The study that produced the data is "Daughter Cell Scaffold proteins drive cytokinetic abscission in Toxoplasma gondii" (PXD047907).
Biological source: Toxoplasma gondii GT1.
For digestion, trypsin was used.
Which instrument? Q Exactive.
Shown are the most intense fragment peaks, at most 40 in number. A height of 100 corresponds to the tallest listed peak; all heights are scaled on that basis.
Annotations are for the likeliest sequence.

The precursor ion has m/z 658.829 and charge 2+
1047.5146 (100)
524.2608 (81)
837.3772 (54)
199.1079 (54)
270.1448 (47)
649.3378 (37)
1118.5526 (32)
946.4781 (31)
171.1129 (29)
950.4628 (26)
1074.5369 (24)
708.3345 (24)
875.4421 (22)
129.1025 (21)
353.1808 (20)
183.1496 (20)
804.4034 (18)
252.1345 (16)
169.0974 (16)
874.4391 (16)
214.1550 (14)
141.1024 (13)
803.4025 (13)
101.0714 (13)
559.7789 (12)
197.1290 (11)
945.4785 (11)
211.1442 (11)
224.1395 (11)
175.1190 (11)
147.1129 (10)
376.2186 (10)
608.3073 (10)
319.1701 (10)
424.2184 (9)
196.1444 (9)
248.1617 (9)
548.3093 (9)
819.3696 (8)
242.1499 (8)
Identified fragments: y1-H2O = 129.1025; PA-CO internal = 141.1024; y1 = 147.1129; PA internal = 169.0974; a2 = 171.1129; PI-CO internal = 183.1496; b2 = 199.1079; PI internal = 211.1442; a3 = 242.1499; y2 = 248.1617; b3-H2O = 252.1345; b3 = 270.1448; y4 = 376.2186; y10(2+) = 524.2608; y6 = 548.3093; y11(2+) = 559.7789; y12(2+) = 608.3073; y7 = 708.3345; y8-H2O = 819.3696; y8 = 837.3772; y9 = 950.4628; y10 = 1047.5146; y11 = 1118.5526
First choice: TPAPIEC[+57.0215]TAGATK
Match probability: 99%
Lower-ranked matches: nothing close
Modifications: carbamidomethylation on C7
Elemental formula: C55H93N15O20S
Monoisotopic mass: 1315.6442 Da
Protein: SAG-related sequence SRS34A (TGGT1_271050, A0A125YVU5)
Position in protein: 31-43
Observed mass: 1315.643 Da
Peptide ends: one end was not made by the enzyme